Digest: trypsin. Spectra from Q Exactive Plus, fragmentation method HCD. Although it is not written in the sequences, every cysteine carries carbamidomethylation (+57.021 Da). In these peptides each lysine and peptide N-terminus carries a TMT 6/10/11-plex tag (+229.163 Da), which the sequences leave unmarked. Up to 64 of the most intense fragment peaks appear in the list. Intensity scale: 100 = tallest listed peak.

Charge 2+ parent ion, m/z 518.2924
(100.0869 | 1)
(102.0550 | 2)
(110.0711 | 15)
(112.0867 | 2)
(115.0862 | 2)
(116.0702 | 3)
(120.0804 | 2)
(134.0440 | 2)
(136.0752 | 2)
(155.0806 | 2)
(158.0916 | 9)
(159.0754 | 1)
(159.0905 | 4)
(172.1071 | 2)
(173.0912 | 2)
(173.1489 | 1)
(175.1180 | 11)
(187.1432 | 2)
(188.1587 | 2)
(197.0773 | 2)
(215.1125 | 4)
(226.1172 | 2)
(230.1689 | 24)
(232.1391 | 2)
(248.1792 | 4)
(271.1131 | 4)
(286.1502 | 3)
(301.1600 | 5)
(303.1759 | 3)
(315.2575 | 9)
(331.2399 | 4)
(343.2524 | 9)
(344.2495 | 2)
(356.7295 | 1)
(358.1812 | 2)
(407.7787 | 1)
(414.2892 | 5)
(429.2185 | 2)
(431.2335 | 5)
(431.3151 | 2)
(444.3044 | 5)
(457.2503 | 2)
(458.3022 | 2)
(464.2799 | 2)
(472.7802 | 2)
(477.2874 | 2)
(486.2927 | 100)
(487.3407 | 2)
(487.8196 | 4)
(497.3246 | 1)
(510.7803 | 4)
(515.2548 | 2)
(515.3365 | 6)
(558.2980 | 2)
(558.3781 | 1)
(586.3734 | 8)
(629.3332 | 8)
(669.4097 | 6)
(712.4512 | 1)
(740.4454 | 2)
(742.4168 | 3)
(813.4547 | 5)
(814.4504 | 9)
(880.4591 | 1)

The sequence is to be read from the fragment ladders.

With a charge of 2+, the precursor at m/z 518.2924 amounts to 1034.570 Da as a neutral molecule.

Reading from the C-terminal end, the y series starts at water plus a proton (19.018):
y1 175.1180: +156.1002 = R
y2 232.1391: +57.0211 = G
y3 303.1759: +71.0368 = A
The gap from the last y ion to the whole peptide (MH+) is 732.40, which corresponds to a gap, not read here

b fragments, read from the N-terminus, starting with one proton (1.007):
b1 343.2524: +342.2451 = L/I with the terminal +229.16
b2 414.2892: +71.0368 = A
b3 515.3365: +101.0473 = T
b4 586.3734: +71.0369 = A

Given the precursor mass, the b ion at 586.3734 and the y ion at 303.1759 break bonds that are 147.04 apart: M(+15.99)

The spectrum matches LATAM[+15.9949]AGR, whose calculated mass is 1034.575 Da. The masses do not tell L from I, so that choice is not read from the ladders.

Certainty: near certain, 99%
Explained peaks:
R-NH3 immonium: 112.0867
y1-NH3: 158.0916
y1: 175.1180
y2-NH3: 215.1125
cleaved tag: 230.1689
y2: 232.1391
y3-NH3: 286.1502
y3: 303.1759
a1: 315.2575
b1: 343.2524
b2: 414.2892
y5-CH4SO: 457.2503
p-CH4SO^2: 486.2927
a3: 487.3407
b3-H2O: 497.3246
b3: 515.3365
y6-CH4SO: 558.2980
a4: 558.3781
b4: 586.3734
y7-CH4SO: 629.3332
b5-CH4SO: 669.4097
b6-CH4SO: 740.4454